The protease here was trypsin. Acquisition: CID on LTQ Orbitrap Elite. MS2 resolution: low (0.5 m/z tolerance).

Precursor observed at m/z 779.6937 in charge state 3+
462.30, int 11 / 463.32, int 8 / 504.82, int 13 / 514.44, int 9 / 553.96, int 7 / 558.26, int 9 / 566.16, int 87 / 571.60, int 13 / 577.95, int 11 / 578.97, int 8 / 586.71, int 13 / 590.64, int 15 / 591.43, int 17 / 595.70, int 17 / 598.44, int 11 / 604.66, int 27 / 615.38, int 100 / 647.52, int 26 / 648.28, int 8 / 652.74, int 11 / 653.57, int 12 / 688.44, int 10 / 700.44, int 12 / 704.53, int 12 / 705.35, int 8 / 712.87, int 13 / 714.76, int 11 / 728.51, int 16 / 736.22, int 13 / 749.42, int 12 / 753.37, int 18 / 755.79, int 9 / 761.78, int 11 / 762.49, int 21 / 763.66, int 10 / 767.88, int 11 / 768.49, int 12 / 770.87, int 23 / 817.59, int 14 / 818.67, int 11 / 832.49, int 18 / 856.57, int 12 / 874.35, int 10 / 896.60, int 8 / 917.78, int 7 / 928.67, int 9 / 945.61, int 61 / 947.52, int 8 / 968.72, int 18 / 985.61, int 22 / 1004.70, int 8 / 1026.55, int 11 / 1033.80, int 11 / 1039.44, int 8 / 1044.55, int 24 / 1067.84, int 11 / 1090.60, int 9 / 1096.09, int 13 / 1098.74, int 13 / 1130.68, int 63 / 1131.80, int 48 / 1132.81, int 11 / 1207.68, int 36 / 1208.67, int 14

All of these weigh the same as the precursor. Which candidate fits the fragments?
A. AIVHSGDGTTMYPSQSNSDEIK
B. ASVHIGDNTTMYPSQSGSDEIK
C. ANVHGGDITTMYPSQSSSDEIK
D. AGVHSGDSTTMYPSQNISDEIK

D; AGVHSGDSTTMYPSQNISDEIK.

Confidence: very high
Fragment ions: {"591.43": "y5", "704.53": "y6", "1033.80": "y9", "1130.68": "y10", "566.16": "y10++", "647.52": "y11++", "712.87": "y12++", "1044.55": "b11", "1207.68": "b12", "604.66": "b12++", "817.59": "b16++", "874.35": "b17++", "917.78": "b18++", "1039.44": "b20++", "1096.09": "b21++ or y20-H2O++", "705.35": "y6 iso1", "1131.80": "y10 iso1", "1208.67": "b12 iso1"}